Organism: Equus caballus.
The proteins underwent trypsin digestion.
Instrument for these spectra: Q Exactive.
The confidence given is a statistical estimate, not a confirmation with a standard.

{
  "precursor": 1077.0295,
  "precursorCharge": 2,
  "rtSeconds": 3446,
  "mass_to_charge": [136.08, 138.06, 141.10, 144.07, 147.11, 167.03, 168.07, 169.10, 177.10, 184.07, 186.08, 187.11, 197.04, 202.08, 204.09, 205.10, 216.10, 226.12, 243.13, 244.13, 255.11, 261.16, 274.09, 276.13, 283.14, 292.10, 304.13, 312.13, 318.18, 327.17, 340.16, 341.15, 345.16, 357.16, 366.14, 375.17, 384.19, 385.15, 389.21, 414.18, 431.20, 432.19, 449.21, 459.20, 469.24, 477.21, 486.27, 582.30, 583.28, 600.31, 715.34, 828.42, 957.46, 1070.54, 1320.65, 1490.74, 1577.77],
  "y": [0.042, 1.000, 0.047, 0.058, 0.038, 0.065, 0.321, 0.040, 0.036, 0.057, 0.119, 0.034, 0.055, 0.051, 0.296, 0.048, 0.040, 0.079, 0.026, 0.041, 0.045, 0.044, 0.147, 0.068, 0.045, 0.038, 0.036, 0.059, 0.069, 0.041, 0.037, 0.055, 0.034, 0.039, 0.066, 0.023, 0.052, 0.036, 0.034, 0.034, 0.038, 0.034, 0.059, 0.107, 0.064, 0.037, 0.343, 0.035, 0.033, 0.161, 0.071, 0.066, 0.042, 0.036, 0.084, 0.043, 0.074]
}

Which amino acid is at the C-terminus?
Lysine, symbol K.

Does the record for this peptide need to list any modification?
No modifications to list.

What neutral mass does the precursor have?
By the relation M = (m/z − 1.00728) × 2, M is 2152.044 Da.

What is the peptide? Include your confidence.
GGSAGFVSGLSYLELDNPAGNK 99%

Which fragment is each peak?
486.27 is y5+; 600.31 is y6+; 459.20 is b6-H2O+; 1320.65 is y12+; 226.12 is internal PAG; 1577.77 is y15+; 715.34 is y7+; 318.18 is y3+; 276.13 is internal AGF; 828.42 is y8+; 469.24 is y5-NH3+; 449.21 is a6+; 312.13 is b5-H2O+; 184.07 is b3-H2O+; 202.08 is b3+; 283.14 is internal NPA; 255.11 is b4-H2O+; 261.16 is y2+; 1490.74 is y14+; 957.46 is y9+; 136.08 is imm(Y); 244.13 is y2-NH3+; 216.10 is internal GSA; 147.11 is y1+; 477.21 is b6+; 340.16 is internal NPAG; 1070.54 is y10+; 389.21 is y4+; 583.28 is y6-NH3+